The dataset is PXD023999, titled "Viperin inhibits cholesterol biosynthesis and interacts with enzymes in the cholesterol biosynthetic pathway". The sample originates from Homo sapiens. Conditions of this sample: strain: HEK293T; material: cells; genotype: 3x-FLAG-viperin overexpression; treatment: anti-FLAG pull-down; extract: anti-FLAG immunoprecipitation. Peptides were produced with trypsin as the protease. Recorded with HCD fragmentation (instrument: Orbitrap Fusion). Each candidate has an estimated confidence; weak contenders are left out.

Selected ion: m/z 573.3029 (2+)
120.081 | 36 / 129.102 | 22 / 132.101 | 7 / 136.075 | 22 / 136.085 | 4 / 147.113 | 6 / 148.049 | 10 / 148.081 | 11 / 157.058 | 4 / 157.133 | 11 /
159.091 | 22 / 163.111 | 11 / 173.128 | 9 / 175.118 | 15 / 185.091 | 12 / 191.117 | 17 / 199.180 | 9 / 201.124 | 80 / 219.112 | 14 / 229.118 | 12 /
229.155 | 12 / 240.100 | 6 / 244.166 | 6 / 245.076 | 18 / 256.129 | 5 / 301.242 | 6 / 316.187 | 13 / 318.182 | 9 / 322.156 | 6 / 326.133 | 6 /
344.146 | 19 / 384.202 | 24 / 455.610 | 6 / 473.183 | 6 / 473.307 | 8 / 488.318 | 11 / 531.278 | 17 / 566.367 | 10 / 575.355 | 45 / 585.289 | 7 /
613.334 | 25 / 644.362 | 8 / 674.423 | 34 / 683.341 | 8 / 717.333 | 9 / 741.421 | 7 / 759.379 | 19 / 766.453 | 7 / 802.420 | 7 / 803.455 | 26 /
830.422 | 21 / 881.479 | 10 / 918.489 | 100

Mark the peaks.
- y1, 132.101
- y3, 316.187
- b3, 384.202
- b4, 531.278
- b5, 644.362
- b6, 759.379
- b7, 830.422
- y2-H2O, 201.124
- a7, 802.420
- internal APS, 256.129
- immonium F, 120.081

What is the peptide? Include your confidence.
{"FVHFIDAPSL": "secure, 99%"}

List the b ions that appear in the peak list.
b3, b4, b5, b6 and b7.

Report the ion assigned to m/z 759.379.
The signal at m/z 759.379 corresponds to b6, namely the first 6 residues (FVHFID), charge 1+.